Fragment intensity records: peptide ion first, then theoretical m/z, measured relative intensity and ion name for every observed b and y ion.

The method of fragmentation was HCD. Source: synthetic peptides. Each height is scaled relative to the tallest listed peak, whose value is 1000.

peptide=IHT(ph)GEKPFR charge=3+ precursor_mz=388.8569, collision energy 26
```text
(175.119, 120) y1
(210.124, 330) y3++
(251.150, 370) b2
(274.171, 40) y4++
(322.187, 110) y2
(367.203, 80) y6++
(419.240, 1000) y3
(432.164, 20) b3
(457.710, 20) y7++
(489.186, 10) b4
(526.240, 420) y8++
(547.335, 110) y4
(618.228, 80) b5
(676.378, 10) y5
(733.399, 130) y6
```

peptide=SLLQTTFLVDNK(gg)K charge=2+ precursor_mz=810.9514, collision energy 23
```text
(147.113, 90) y1
(201.123, 280) b2
(314.207, 200) b3
(442.266, 280) b4
(503.294, 290) y3
(543.314, 180) b5
(618.321, 1000) y4
(644.361, 110) b6
(654.351, 320) y10++
(710.893, 590) y11++
(717.389, 550) y5
(830.473, 600) y6
(904.514, 190) b8
(977.541, 650) y7
(1003.582, 280) b9
(1078.589, 550) y8
(1179.637, 650) y9
(1307.695, 250) y10
```

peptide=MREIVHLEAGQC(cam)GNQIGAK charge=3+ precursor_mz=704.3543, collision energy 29
```text
(147.113, 120) y1
(218.150, 70) y2
(275.171, 320) y3
(288.149, 20) b2
(383.705, 1000) b6++
(388.255, 160) y4
(417.191, 20) b3
(440.247, 410) b7++
(488.237, 20) y9++
(504.768, 990) b8++
(516.314, 30) y5
(530.276, 90) b4
(540.287, 600) b9++
(552.267, 60) y11++
(568.798, 270) b10++
(616.788, 20) y12++
(629.344, 470) b5
(630.357, 210) y6
(632.827, 290) b11++
(673.330, 60) y13++
(687.378, 250) y7
(712.842, 120) b12++
(741.353, 70) b13++
(741.860, 150) y14++
(766.403, 520) b6
(791.394, 30) y15++
(798.375, 120) b14++
(847.409, 440) y8
(862.404, 260) b15++
(879.487, 100) b7
(918.946, 120) b16++
(947.457, 70) b17++
(975.468, 110) y9
(982.975, 60) b18++
(1008.530, 90) b8
(1032.489, 500) y10
(1079.567, 20) b9
(1103.526, 450) y11
(1136.588, 60) b10
(1232.569, 310) y12
(1264.647, 20) b11
(1345.653, 90) y13
```

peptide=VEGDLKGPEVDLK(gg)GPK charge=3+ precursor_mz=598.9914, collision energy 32
```text
(147.113, 20) y1
(229.118, 370) b2
(244.166, 80) y2
(286.140, 50) b3
(301.187, 230) y3
(401.167, 30) b4
(514.251, 10) b5
(543.325, 160) y4
(548.803, 40) y9++
(577.314, 40) y10++
(641.362, 380) y11++
(642.346, 40) b6
(656.409, 190) y5
(697.904, 330) y12++
(699.367, 10) b7
(755.417, 60) y13++
(771.436, 280) y6
(783.928, 680) y14++
(796.420, 60) b8
(848.449, 590) y15++
(870.504, 150) y7
(925.463, 50) b9
(999.547, 50) y8
(1024.531, 20) b10
(1096.600, 390) y9
(1139.558, 10) b11
(1153.621, 1000) y10
(1281.716, 80) y11
```